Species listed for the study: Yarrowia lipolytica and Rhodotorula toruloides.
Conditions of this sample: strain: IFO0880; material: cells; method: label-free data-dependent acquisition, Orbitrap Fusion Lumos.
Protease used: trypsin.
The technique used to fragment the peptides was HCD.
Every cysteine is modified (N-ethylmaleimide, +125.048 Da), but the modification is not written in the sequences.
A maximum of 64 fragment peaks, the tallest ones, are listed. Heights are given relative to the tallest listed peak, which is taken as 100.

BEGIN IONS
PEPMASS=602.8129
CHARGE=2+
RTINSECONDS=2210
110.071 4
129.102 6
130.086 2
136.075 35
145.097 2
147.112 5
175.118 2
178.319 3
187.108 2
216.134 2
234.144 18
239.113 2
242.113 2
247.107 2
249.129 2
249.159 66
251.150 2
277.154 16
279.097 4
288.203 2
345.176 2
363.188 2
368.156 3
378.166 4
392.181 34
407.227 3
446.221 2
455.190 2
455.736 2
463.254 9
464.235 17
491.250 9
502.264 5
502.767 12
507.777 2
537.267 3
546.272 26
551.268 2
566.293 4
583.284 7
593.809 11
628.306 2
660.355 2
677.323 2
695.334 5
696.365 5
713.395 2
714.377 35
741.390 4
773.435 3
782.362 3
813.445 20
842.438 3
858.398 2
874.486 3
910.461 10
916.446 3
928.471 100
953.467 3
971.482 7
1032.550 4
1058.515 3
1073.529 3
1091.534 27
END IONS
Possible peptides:
- LYDVIHTESK (0.99)
Mods: none
Calculated monoisotopic mass: 1203.6136 Da
Explained intensity: 88%
Bond coverage: 8 of 9
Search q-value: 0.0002
Measured neutral mass: 1203.611 Da
Order taken from the database: I5-H6
Peak identities: immonium H 110.071, y1-H2O+ 129.102, y1-NH3+ 130.086, immonium Y 136.075, y1+ 147.112, y2-H2O+ 216.134, y2+ 234.144, HT internal 239.113, a2+ 249.159, IH internal 251.150, b2+ 277.154, YD internal 279.097, y3-H2O+ 345.176, y3+ 363.188, HTE internal 368.156, YDV internal 378.166, b3+ 392.181, y7++ 407.227, y4-H2O+ 446.221, HTES internal 455.190, y8-H2O++ 455.736, a4+ 463.254, y4+ 464.235, b4+ 491.250, y9-H2O++ 537.267, y9++ 546.272, y5-H2O+ 583.284, parent-H2O++ 593.809, y6-H2O+ 696.365, a6+ 713.395, y6+ 714.377, b6+ 741.390, y7+ 813.445, b7+ 842.438, y8-H2O+ 910.461, y8+ 928.471, b8-H2O+ 953.467, b8+ 971.482, b9+ 1058.515, y9-H2O+ 1073.529, y9+ 1091.534